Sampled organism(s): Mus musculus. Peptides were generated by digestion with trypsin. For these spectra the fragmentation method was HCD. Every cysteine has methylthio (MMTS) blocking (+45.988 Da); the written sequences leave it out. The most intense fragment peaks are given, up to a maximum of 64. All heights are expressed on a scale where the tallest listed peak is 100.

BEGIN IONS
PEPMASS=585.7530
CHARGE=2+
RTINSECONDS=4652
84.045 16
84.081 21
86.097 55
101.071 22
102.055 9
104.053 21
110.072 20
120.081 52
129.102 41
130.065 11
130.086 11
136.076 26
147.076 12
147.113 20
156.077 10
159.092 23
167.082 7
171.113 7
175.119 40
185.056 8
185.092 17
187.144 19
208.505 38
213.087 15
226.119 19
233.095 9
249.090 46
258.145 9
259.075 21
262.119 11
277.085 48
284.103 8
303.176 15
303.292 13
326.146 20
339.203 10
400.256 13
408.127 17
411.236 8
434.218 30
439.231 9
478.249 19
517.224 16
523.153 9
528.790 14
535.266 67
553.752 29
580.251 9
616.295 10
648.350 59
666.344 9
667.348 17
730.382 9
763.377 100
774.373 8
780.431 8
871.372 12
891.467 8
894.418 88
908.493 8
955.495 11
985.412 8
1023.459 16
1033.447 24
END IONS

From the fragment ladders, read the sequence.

The precursor at m/z 585.7530 with charge 2+ has a neutral mass of 1169.491 Da.

y series, read from the C-terminus, starting from water plus a proton (19.018):
y1 175.119: +156.101 = R
y2 303.176: +128.057 = Q
y3 434.218: +131.042 = M
y4 535.266: +101.048 = T
y5 648.350: +113.084 = L/I
y6 763.377: +115.027 = D
y7 894.418: +131.041 = M
y8 1023.459: +129.041 = E
Subtracting the last y ion from MH+: 147.04 = M(+15.99)

Here is the b series, read from the N-terminus and starting from a proton (1.007):
b2 277.085: +276.078 = a gap, perhaps E + M(+15.99)
b3 408.127: +131.042 = M
b4 523.153: +115.026 = D

Peptide match M[+15.9949]EMDLTMQR; calc. mass 1169.488 Da. Telling L from I takes more than these masses.

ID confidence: 0.99
Annotated peaks:
y(1)	175.119
y(2)	303.176
y(3)	434.218
y(4)	535.266
y(5)	648.350
y(6)	763.377
y(7)	894.418
y(8)	1023.459
b(2)	277.085
b(3)	408.127
b(4)	523.153
b(2)-CH4SO	213.087
b(2)-H2O	259.075
a(2)	249.090
precursor-CH4SO++	553.752
int TM	233.095
immonium E-H2O	84.045
immonium L/I	86.097
immonium Q	101.071
immonium E	102.055
immonium M	104.053